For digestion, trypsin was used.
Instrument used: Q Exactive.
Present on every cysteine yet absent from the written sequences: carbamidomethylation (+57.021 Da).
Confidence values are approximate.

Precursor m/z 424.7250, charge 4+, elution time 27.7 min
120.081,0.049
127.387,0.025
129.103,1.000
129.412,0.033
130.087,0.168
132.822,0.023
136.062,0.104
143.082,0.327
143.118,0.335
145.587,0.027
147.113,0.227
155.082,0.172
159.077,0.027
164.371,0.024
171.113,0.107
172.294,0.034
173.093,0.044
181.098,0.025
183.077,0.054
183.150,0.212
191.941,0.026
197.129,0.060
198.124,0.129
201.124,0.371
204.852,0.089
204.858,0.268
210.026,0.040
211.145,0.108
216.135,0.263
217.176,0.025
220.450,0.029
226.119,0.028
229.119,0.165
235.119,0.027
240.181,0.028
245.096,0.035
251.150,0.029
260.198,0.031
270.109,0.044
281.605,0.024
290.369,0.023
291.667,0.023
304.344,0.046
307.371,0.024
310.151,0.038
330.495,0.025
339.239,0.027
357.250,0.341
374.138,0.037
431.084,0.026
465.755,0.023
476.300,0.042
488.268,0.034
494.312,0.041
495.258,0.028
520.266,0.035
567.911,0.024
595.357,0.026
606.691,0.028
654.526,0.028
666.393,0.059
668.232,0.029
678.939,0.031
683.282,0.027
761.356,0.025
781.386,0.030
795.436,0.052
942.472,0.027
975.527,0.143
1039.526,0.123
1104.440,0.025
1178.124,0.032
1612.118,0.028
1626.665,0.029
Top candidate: AAVEASKPM(ox)EATHPIK (confidence 99%)
PTMs: oxidation on M9
Formula: C73H122N20O24S
Matched intensity: 44%
Bonds covered: 10 of 15
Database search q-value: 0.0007
Measured neutral mass: 1694.871 Da
Order taken from the database: V3-K7
Marked peaks: 129.103 = y1-H2O, 357.250 = y3, 143.082 = b2, 147.113 = y1, 130.087 = y1-NH3, 975.527 = y9-CH4SO, 1039.526 = y9, 666.393 = y6, 795.436 = y7, 476.300 = y4-H2O, 494.312 = y4, 310.151 = internal ATH, 374.138 = internal PM(ox)E, 520.266 = y9^2, 488.268 = y9-CH4SO^2, 260.198 = y2, 339.239 = y3-H2O, 683.282 = internal PM(ox)EATH, 942.472 = y8, 595.357 = y5